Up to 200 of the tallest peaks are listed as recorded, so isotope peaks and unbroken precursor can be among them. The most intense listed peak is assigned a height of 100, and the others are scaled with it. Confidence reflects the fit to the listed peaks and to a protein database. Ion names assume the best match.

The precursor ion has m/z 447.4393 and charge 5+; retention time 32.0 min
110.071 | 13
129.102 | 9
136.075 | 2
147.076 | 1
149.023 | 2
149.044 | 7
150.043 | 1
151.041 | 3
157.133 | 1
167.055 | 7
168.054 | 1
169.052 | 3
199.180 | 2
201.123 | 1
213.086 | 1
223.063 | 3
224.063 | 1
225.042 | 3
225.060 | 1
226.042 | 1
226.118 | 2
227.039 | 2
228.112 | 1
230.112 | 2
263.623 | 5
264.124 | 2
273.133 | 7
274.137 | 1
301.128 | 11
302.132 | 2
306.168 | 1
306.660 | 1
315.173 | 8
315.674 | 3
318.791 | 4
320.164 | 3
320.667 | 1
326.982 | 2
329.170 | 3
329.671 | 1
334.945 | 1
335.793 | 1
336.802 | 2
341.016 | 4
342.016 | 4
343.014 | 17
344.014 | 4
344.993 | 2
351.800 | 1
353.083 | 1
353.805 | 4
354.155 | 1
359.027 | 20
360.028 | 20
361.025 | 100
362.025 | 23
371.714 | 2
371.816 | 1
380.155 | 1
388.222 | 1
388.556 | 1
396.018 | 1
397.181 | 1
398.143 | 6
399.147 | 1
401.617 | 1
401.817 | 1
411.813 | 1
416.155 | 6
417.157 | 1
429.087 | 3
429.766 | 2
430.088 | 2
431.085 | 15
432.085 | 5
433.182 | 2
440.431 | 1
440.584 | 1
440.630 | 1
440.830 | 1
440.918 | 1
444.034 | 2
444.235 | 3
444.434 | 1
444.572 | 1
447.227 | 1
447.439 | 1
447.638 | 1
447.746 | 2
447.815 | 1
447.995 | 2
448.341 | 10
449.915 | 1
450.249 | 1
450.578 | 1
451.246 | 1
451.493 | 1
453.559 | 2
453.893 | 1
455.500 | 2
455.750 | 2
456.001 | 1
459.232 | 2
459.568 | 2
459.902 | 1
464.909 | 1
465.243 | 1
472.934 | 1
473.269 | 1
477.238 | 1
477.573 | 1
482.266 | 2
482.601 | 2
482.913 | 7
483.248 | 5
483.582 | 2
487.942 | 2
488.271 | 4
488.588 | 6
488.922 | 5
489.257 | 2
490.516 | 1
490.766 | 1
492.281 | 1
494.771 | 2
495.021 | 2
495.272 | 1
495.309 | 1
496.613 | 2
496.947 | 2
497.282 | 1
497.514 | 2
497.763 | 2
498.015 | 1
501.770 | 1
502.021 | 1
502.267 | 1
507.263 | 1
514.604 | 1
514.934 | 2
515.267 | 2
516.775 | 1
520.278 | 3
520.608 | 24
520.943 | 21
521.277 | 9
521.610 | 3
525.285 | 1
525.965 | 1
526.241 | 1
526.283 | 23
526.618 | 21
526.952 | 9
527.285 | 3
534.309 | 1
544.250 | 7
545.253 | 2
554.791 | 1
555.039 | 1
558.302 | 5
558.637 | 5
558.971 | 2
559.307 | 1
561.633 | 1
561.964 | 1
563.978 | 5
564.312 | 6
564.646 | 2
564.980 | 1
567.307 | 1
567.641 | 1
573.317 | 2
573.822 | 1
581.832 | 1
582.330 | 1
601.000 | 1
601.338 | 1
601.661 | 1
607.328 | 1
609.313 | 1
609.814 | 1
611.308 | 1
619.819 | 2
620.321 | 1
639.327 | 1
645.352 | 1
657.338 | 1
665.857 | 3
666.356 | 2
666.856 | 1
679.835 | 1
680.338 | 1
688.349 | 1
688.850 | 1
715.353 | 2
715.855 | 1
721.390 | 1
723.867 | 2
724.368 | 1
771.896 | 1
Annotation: 230.112: y2 +PN, 464.909: y12+++, 488.588: y13+++ +A, 526.283: y14+++ +L, 563.978: y15+++ +I, 301.128: b2 +HY, 416.155: b3 +D, 544.250: b4 +K, 657.338: b5 +I, 329.170: b5++, 213.086: y2-NH3, 397.181: y4-H2O, 497.763: y9-H2O++, 619.819: y11-NH3++, 688.349: y12-NH3++, 723.867: y13-NH3++, 398.143: b3-H2O, 526.241: b4-H2O, 263.623: b4-H2O++, 639.327: b5-H2O, 320.164: b5-H2O++, 273.133: a2, 444.034: prec-NH3^5, 447.439: prec^5, 520.278: internal YDKI, 110.071: Imm-H, 136.075: Imm-Y, 264.124: b4-H2O++ iso1, 274.137: a2 iso1, 302.132: b2 iso1, 320.667: b5-H2O++ iso1, 329.671: b5++ iso1, 399.147: b3-H2O iso1, 417.157: b3 iso1, 444.235: prec-NH3^5 iso1, 444.434: prec-NH3^5 iso2, 447.638: prec^5 iso1, 465.243: y12+++ iso1, 488.922: y13+++ iso1, 489.257: y13+++ iso2, 526.618: y14+++ iso1, 526.952: y14+++ iso2, 527.285: y14+++ iso3, 545.253: b4 iso1, 564.312: y15+++ iso1, 564.646: y15+++ iso2, 564.980: y15+++ iso3, 620.321: y11-NH3++ iso1, 688.850: y12-NH3++ iso1, 724.368: y13-NH3++ iso1
Peptide: HYDKILAHSRIRGRDQGPN, 90%
Modifications: none
Chemical formula: C95H153N35O28
Precursor error: -1.0 ppm
Share of listed intensity explained: 27%
Backbone bonds with an ion: 7 of 18
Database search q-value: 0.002
From protein: Periostin (POSTN, Q15063)
Protein's organism: Homo sapiens
Order taken from the database: H1-Y2, H8-G17, P18-N19

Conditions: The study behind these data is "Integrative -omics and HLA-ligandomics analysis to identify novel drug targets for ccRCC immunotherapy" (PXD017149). The sample was prepared from Homo sapiens. Conditions of this sample: material: tumor tissue; clinical group: clear cell renal cell carcinoma; extract: HLA class II peptides (Tü39 and L243 immunoprecipitation). Which protease was used? None; the peptides were measured undigested. Spectra were recorded on LTQ Orbitrap using HCD fragmentation.